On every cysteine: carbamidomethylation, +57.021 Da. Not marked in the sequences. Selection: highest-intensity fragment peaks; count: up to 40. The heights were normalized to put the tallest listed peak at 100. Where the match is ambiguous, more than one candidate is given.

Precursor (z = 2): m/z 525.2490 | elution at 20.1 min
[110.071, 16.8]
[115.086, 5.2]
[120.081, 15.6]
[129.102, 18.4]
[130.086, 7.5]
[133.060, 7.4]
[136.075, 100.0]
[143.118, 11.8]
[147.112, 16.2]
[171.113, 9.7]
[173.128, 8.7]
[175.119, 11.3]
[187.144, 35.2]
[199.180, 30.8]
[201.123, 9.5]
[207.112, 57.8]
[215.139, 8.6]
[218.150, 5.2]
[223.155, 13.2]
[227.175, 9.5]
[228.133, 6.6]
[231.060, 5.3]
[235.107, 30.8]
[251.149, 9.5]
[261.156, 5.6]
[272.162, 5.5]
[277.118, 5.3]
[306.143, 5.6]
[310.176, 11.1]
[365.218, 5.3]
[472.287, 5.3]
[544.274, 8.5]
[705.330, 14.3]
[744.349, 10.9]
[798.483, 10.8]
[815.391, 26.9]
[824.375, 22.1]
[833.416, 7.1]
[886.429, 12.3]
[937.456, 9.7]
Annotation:
147.112 y1
310.176 y2
544.274 y4
744.349 y6
815.391 y7
886.429 y8
235.107 b2
306.143 b3
129.102 y1-H2O
130.086 y1-NH3
207.112 a2
120.081 Imm-F
136.075 Imm-Y
Candidate sequences:
- YAAAESFYK - very high
Elemental formula: C50H68N10O15
Calculated monoisotopic mass: 1048.4866 Da
Intensity explained: 52%
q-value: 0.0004
Observed mass: 1048.483 Da

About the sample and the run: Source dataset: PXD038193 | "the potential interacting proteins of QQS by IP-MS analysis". Organism of origin: Arabidopsis thaliana. Sample details: material: anthers; time: flower stage 12-15; genotype: wild type; extract: anti-FLAG immunoprecipitation. The enzyme used for digestion was trypsin. How were the spectra acquired? On LTQ, using HCD.